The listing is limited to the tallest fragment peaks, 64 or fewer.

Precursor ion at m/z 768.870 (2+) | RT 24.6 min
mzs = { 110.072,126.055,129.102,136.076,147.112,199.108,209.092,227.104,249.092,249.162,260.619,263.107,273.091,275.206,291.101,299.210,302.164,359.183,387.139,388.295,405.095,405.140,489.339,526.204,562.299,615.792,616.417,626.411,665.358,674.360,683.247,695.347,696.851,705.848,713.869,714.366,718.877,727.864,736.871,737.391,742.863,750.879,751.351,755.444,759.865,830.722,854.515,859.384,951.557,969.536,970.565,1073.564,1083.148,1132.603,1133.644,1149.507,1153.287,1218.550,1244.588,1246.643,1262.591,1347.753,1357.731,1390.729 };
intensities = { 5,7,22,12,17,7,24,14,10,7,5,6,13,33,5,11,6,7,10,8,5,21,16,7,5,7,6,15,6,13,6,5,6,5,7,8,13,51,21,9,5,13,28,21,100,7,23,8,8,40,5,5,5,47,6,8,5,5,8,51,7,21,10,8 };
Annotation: y1 147.112 | y2 275.206 | y3 388.295 | y4 489.339 | y5 626.411 | y6 755.444 | y7 854.515 | y8 969.536 | y9 1132.603 | y10 1246.643 | y11++ 674.360 | b2 291.101 | b3 405.140 | b5 683.247 | y1-H2O 129.102 | b2-CH4SO 227.104 | b2-H2O 273.091 | b3-H2O 387.139 | a2 263.107 | parent-CH4SO++ 736.871 | parent-H2O++ 759.865 | immonium H 110.072 | immonium Y 136.076
Proposed peptides: {"(+42.01)-M(+15.99)TNYDVEHTIKK": 0.99}
Mods: acetylation on the N-terminus and oxidation on M1
Elemental formula: C66H105N17O23S
Protein match: Annexin A6 (ANXA6, P08133)
Protein positions: 569-580
Taxon: Homo sapiens
Observed mass: 1535.725 Da

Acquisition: Sample source (organism): Homo sapiens. Proteins were digested with trypsin. Peptide fragmentation: HCD.